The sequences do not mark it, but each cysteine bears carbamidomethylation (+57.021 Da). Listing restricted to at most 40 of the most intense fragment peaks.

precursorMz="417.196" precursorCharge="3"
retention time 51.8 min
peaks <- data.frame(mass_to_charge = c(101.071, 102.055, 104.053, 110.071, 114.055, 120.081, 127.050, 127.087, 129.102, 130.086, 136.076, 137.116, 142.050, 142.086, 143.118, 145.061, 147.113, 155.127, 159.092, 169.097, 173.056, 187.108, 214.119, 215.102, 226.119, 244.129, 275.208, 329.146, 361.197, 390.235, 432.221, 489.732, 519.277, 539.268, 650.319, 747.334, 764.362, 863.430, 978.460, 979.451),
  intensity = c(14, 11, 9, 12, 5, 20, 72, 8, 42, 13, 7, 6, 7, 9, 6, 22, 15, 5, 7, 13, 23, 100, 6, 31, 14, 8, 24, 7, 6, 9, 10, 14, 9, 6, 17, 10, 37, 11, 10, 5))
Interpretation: GDVDVNMEDKK [0.99]
Mods: none
Molecular formula: C50H84N14O21S
Calculated mass: 1248.5656 Da
Share of listed intensity explained: 67%
Bond coverage: 9 of 10
From protein: 1-phosphatidylinositol 4,5-bisphosphate phosphodiesterase gamma-2 (PLCG2, P16885)
Protein positions: 462-472
Organism: Homo sapiens
Labelled peaks:
m/z 187.108: y3-17^2
m/z 129.102: y1-18
m/z 764.362: y6
m/z 215.102: internal DV
m/z 275.208: y2
m/z 173.056: b2
m/z 145.061: a2
m/z 650.319: y5
m/z 147.113: y1
m/z 489.732: y8^2
m/z 130.086: y1-17
m/z 102.055: immonium E
m/z 863.430: y7
m/z 747.334: y6-17
m/z 978.460: y8
m/z 432.221: y7^2
m/z 519.277: y4
m/z 104.053: immonium M
m/z 390.235: y3
m/z 244.129: a3
m/z 329.146: internal DVN
m/z 214.119: internal VN
m/z 539.268: y9^2

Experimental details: Sample: Homo sapiens. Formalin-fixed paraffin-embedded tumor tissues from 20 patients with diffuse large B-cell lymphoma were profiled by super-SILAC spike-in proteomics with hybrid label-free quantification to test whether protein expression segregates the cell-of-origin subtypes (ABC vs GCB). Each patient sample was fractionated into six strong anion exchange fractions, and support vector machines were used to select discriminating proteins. Conditions of this sample: material: formalin-fixed paraffin-embedded tumor tissue; clinical group: diffuse large B-cell lymphoma; mixed: patient tumor and super-SILAC cell line standard; extract: tryptic peptides, strong anion exchange fractionation. Proteolysis: trypsin. Dissociation method: HCD.